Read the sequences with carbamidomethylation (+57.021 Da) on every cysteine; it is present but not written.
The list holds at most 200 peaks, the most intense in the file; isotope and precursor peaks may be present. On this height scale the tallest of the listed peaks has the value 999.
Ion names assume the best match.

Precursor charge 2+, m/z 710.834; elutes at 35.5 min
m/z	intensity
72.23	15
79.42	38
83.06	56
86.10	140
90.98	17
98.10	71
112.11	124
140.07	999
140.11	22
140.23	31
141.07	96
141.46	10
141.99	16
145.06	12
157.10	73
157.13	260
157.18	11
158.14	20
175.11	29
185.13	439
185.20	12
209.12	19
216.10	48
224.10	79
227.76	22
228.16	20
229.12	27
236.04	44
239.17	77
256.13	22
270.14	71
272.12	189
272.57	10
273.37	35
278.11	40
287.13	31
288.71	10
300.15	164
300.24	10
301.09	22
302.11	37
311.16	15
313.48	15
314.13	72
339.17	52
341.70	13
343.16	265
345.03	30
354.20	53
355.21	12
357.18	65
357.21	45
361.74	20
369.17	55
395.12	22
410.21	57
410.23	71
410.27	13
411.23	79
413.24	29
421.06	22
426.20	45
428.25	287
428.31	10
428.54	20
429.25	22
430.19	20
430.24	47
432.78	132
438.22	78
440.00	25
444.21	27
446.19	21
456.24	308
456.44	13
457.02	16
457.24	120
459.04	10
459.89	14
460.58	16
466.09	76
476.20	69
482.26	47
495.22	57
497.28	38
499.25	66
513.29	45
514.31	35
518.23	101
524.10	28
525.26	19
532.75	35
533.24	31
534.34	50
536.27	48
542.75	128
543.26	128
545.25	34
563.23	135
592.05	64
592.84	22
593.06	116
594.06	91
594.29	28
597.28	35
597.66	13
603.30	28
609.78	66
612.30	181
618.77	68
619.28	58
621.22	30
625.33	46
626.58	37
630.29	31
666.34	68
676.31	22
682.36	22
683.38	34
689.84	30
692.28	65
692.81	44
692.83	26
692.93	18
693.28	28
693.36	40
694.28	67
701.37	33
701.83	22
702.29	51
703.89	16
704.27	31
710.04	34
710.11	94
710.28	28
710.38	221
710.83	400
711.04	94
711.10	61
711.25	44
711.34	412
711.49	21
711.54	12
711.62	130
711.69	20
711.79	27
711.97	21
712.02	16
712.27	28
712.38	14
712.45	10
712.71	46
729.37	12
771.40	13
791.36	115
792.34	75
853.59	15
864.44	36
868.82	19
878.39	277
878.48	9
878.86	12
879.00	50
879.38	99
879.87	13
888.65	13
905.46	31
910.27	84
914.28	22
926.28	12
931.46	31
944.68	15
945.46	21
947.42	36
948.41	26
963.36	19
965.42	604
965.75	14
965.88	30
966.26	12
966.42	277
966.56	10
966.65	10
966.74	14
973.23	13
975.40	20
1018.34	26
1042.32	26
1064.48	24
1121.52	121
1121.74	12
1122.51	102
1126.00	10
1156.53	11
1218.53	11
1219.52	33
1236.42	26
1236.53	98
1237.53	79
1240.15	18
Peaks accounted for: y4 = 476.20, y6 = 692.28, y7 = 791.36, y8 = 878.39, y9 = 965.42, y10 = 1064.48, y10(2+) = 532.75, y11 = 1121.52, y12 = 1236.53, y12(2+) = 618.77, b2 = 185.13, b3 = 300.15, b4 = 357.18, b5 = 456.24, b8 = 729.37, b10 = 945.46, y2-NH3 = 287.13, y9-H2O = 947.42, y12-H2O = 1218.53, y12-NH3 = 1219.52, y12-H2O(2+) = 609.78, b4-H2O = 339.17, b6-H2O = 525.26, b7-H2O = 612.30, a2 = 157.13, a5 = 428.25, p-H2O(2+) = 701.83, p(2+) = 710.83, int. DGV = 272.12, imm. L/I = 86.10, y12+i = 1237.53
Likeliest peptide: ALDGVSSVESDGER
Conf.: 99%
Alternative assignments: n/a
PTMs: none; Chemical formula: C56H93N17O26; Theoretical neutral mass: 1419.6478 Da; Bonds covered: 8 of 13; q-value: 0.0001; Protein: ABC transporter ATP-binding protein (ccmA, I3R8X5); Location: 257-270

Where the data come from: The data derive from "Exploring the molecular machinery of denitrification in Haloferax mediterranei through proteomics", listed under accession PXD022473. Taxonomy: Haloferax mediterranei ATCC 33500. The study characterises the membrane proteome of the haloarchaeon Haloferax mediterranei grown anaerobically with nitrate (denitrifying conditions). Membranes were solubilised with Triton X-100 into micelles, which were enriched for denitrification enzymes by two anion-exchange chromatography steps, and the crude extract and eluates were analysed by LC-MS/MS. Sample conditions: strain: R-4 (ATCC 33500); material: membrane fraction (detergent micelles); genotype: wild type; treatment: anaerobic with 50 mM nitrate (denitrifying); time: 6 days anaerobic incubation; medium: 20% salt water with 0.5% yeast extract; extract: Triton X-100 solubilised membrane proteins; method: reversed-phase peptide LC, positive ESI QTOF, Auto MS/MS. Cleaved with trypsin. The method of fragmentation was CID.